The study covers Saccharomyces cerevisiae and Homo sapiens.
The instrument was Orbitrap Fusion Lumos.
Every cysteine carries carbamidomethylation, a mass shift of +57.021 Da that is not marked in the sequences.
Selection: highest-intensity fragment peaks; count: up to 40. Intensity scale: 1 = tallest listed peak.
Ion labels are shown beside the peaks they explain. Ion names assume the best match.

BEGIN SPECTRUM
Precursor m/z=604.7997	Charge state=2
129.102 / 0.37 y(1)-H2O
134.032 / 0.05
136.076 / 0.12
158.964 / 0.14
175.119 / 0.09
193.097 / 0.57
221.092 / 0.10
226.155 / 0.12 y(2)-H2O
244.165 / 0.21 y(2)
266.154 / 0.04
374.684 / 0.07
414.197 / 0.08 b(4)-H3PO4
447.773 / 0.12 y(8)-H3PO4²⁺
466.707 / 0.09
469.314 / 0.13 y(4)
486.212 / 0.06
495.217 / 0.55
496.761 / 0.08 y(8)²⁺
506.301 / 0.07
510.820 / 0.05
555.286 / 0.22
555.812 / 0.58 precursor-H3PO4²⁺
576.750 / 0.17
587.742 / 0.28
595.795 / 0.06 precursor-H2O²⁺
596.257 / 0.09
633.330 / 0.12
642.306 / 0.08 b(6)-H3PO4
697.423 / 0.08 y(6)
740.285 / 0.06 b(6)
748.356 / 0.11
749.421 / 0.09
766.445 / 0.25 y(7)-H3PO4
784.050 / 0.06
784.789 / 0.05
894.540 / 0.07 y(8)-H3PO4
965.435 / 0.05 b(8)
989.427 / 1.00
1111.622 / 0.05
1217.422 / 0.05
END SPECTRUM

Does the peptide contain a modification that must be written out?
Yes. To be listed: phosphorylation on S4.

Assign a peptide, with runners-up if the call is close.
1) SEKS[+79.9663]VEPKPK (confident, 99%)

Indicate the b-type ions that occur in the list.
b6 and b8.

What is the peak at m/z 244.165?
m/z 244.165 is identified as y(2), representing the last 2 residues (PK), charge 1+.

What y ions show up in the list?
y2, y4, y6 and y8.